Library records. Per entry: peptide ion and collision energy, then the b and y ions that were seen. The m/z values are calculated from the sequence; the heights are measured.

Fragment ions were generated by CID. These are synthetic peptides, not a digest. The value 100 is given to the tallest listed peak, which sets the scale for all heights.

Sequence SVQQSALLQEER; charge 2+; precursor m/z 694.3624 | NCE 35
304.162 16 y2
315.166 15 b3
433.204 57 y3
443.225 10 b4
473.254 2 y8++
530.257 23 b5
537.283 2 y9++
561.263 100 y4
601.294 95 b6
601.312 95 y10++
650.846 5 y11++
674.347 85 y5
714.378 27 b7
787.431 67 y6
827.462 47 b8
858.468 43 y7
945.500 50 y8
955.521 30 b9
1073.559 37 y9
1084.563 15 b10
1201.617 5 y10
1213.606 12 b11

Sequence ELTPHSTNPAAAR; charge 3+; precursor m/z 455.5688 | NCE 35
159.100 1 y3++
175.119 2 y1
243.134 100 b2
243.145 100 y5++
246.156 5 y2
300.167 8 y6++
317.193 58 y3
333.166 1 b6++
344.182 1 b3
350.690 1 y7++
383.690 1 b7++
388.230 12 y4
394.206 1 y8++
440.712 3 b8++
441.234 3 b4
462.736 4 y9++
485.283 44 y5
489.238 1 b9++
511.262 30 y10++
524.757 2 b10++
561.786 18 y11++
578.293 1 b5
595.794 1 b12++
599.326 2 y6
618.328 10 y12++
665.325 1 b6
700.374 1 y7
766.373 1 b7
787.406 1 y8
880.416 1 b8
977.469 1 b9

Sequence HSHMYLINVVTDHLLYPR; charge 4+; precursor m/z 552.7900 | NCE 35
165.071 1 b4+++
175.119 1 y1
181.582 1 b3++
219.425 1 b5+++
225.098 1 b2
247.102 2 b4++
257.120 1 b6+++
272.172 5 y2
305.168 1 y7+++
328.634 20 b5++
331.205 1 y5++
338.850 1 y8+++
362.157 5 b3
385.176 43 b6++
399.735 9 y6++
404.896 1 y10+++
432.557 1 b11+++
435.235 11 y3
441.718 22 b7++
457.248 4 y7++
480.605 6 y12+++
493.198 9 b4
498.740 43 b8++
507.772 17 y8++
516.586 7 b13+++
518.300 3 y13+++
548.274 8 b9++
548.319 8 y4
557.306 10 y9++
572.654 2 y14+++
591.975 1 b15+++
597.808 2 b10++
606.840 16 y10++
616.334 5 y15+++
646.329 1 b16+++
648.332 1 b11++
656.261 18 b5
661.403 10 y5
663.862 100 y11++
678.680 1 b17+++
691.031 3 y17+++
705.845 3 b12++
720.404 41 y12++
769.345 26 b6
774.375 3 b13++
776.946 30 y13++
798.462 2 y6
830.917 2 b14++
858.478 8 y14++
882.429 5 b7
887.459 1 b15++
913.489 2 y7
923.998 1 y15++
992.527 1 y16++
996.472 2 b8
1014.537 4 y8
1017.517 1 b17++
1095.540 1 b9
1113.605 2 y9
1194.609 1 b10
1212.674 1 y10
1295.656 1 b11

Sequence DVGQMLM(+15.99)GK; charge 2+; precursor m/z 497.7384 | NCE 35
147.113 6 y1
204.134 14 y2
215.103 21 b2
232.631 3 y4++
272.124 6 b3
298.151 4 y5++
351.170 18 y3
362.180 9 y6++
390.691 24 y7++
400.183 17 b4
440.225 19 y8++
531.223 8 b5
595.294 33 y5
644.307 32 b6
723.353 5 y6
780.374 100 y7
791.343 19 b7
848.364 15 b8
879.443 3 y8

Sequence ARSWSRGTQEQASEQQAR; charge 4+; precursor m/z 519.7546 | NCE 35
158.092 1 b3++
175.119 4 y1
187.611 1 y3++
228.146 1 b2
246.156 12 y2
251.640 5 y4++
301.491 1 b8+++
315.178 1 b3
316.162 3 y5++
344.177 1 b9+++
359.678 24 y6++
372.699 2 b6++
374.215 24 y3
387.192 11 b10+++
395.196 10 y7++
401.209 1 b7++
451.733 3 b8++
453.557 97 b12+++
459.225 5 y8++
496.910 2 y13+++
501.257 4 b4
502.273 62 y4
523.747 1 y9++
525.582 5 b14+++
525.921 6 y14+++
568.268 9 b15+++
580.284 21 b10++
587.776 1 y10++
587.947 1 y15+++
588.289 1 b5
610.954 9 b16+++
616.958 1 y16+++
631.316 25 y5
638.300 1 y11++
644.313 37 b11++
666.811 2 y12++
679.832 100 b12++
718.348 31 y6
723.348 26 b13++
744.390 1 b6
787.869 17 b14++
788.377 17 y14++
789.385 21 y7
801.411 1 b7
851.898 3 b15++
881.417 1 y15++
902.459 1 b8
915.927 1 b16++
917.444 1 y8
951.446 1 b17++
1030.518 1 b9
1174.545 1 y10

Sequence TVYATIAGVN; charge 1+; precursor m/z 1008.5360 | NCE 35
289.151 1 y3
360.188 1 y4
364.187 2 b3
435.224 2 b4
473.272 3 y5
536.271 1 b5
574.320 5 y6
645.357 2 y7
649.356 17 b6
720.393 16 b7
777.414 24 b8
808.420 11 y8
876.483 100 b9

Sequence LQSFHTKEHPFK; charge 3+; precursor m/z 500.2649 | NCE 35
147.113 1 y1
242.150 10 b2
264.650 1 y4++
294.181 1 y2
307.158 1 b5++
329.171 1 y5++
329.182 1 b3
391.234 5 y3
393.219 1 y6++
421.730 1 b7++
443.743 4 y7++
476.250 1 b4
486.251 1 b8++
512.272 3 y8++
528.293 1 y4
554.780 5 b9++
585.806 5 y9++
613.309 1 b5
629.322 100 y10++
657.336 2 y5
676.841 7 b11++
693.352 16 y11++
714.357 1 b6
785.430 1 y6
842.452 1 b7
886.478 1 y7
971.495 1 b8
1023.537 1 y8
1108.553 1 b9

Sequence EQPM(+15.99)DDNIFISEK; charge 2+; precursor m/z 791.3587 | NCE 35
258.108 2 b2
276.155 1 y2
355.161 1 b3
363.187 11 y3
368.716 1 y6++
476.271 4 y4
502.197 1 b4
617.224 1 b5
623.340 10 y5
662.808 100 y11++
726.837 1 y12++
732.250 1 b6
736.424 1 y6
846.293 1 b7
850.467 2 y7
959.378 1 b8
965.494 3 y8
1080.521 3 y9
1106.446 1 b9
1219.530 2 b10
1227.556 1 y10
1306.562 1 b11
1324.609 12 y11
1435.605 1 b12
1452.667 1 y12

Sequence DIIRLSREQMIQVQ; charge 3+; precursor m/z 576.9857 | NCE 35
229.118 2 b2
246.145 12 y2
306.197 1 b5++
342.202 1 b3
374.203 4 y3
427.764 1 b7++
487.287 2 y4
492.285 1 b8++
498.303 1 b4
516.269 1 y8++
556.315 3 b9++
611.388 1 b5
616.327 1 y10++
618.328 1 y5
621.835 6 b10++
678.377 20 b11++
698.420 1 b6
742.406 84 b12++
746.387 1 y6
750.919 3 y12++
791.940 100 b13++
807.461 1 y13++
854.521 1 b7
875.429 1 y7
983.563 1 b8
1031.530 1 y8
1111.622 1 b9